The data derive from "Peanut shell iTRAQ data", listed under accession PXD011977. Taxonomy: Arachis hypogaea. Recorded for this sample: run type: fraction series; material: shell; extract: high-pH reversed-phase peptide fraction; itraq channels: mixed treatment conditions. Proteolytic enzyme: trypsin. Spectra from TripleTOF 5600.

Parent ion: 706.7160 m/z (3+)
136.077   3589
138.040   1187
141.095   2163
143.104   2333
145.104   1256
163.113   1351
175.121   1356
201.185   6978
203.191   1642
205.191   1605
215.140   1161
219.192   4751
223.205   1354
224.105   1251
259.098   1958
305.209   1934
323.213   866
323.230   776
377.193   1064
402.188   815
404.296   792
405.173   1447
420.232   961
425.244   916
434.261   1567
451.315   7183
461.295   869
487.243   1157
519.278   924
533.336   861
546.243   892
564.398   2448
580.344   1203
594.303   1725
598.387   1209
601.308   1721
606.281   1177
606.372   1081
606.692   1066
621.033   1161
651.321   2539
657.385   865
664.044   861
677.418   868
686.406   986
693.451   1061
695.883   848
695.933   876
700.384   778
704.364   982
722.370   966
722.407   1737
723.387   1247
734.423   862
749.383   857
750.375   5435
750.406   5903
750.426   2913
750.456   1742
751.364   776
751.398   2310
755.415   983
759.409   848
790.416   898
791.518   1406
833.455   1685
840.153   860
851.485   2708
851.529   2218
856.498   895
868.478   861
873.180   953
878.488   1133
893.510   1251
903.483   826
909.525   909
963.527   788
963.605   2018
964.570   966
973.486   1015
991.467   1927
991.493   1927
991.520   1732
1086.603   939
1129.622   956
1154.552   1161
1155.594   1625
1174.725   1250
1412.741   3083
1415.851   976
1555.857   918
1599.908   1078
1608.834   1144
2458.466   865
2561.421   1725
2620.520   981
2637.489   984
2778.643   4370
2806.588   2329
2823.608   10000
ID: [+304.2054]-SSDGVPSGYITGEIK[+304.2054]
Estimated probability: 99%
Calculated monoisotopic mass: 2117.1466 Da | Mass error: -9.6 ppm | Matched intensity: 21% | Bond coverage: 10 of 14 | Observed mass: 2117.126 Da
Annotated peaks:
451.32,y1
564.40,y2
693.45,y3
750.46,y4
851.53,y5
734.42,y11^2
594.30,b3
651.32,b4
750.41,b5
991.49,b8
1154.55,b9
973.49,b8-18
136.08,imm Y
305.21,whole tag